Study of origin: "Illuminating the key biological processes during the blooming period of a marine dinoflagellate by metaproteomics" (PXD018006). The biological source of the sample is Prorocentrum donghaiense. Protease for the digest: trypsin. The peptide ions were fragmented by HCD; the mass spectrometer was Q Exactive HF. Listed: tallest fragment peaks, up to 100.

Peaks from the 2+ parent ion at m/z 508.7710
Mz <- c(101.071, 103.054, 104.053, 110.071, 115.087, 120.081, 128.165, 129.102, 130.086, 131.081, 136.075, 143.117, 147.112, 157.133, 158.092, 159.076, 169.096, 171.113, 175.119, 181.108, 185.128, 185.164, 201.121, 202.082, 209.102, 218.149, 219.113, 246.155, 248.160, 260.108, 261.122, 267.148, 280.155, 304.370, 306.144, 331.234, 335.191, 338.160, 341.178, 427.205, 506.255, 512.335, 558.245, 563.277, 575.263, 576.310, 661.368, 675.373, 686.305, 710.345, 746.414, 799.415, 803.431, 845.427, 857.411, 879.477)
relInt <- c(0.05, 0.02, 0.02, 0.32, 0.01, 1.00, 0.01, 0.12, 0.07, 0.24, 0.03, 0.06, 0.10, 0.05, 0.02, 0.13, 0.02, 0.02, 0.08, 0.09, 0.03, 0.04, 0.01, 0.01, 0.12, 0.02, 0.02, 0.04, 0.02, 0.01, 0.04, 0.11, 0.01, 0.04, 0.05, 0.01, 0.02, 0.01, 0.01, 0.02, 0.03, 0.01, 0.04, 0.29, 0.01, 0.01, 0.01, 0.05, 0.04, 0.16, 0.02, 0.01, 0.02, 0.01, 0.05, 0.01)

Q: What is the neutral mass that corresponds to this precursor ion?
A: Using (m/z − 1.00728) × 2, the mass is 1015.527 Da.

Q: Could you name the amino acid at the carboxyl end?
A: Lysine [K].

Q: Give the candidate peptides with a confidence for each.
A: HAFAMQIAK
Chance of being right: 0.99
Could also be: none close

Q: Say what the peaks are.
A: 147.11 = y1, 218.15 = y2, 331.23 = y3, 661.37 = y6, 879.48 = y8, 209.10 = b2, 427.21 = b4, 558.25 = b5, 686.31 = b6, 129.10 = y1-H2O, 130.09 = y1-NH3, 201.12 = y2-NH3, 338.16 = b3-H2O, 181.11 = a2, 157.13 = IA-CO internal, 185.13 = IA internal, 219.11 = AF internal, 260.11 = MQ internal, 101.07 = immonium Q, 104.05 = immonium M, 110.07 = immonium H, 120.08 = immonium F

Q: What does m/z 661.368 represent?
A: At m/z 661.368 the ion is y6, which denotes the last 6 residues (AMQIAK), charge 1+.

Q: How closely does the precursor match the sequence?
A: Taking 508.7709 as the calculated m/z, the error equals +0.1 ppm.

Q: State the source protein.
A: RanBP2-type domain-containing protein (PCOR1329_LOCUS36518, A0ABN9T866, Prorocentrum cordatum), residues 255 to 263.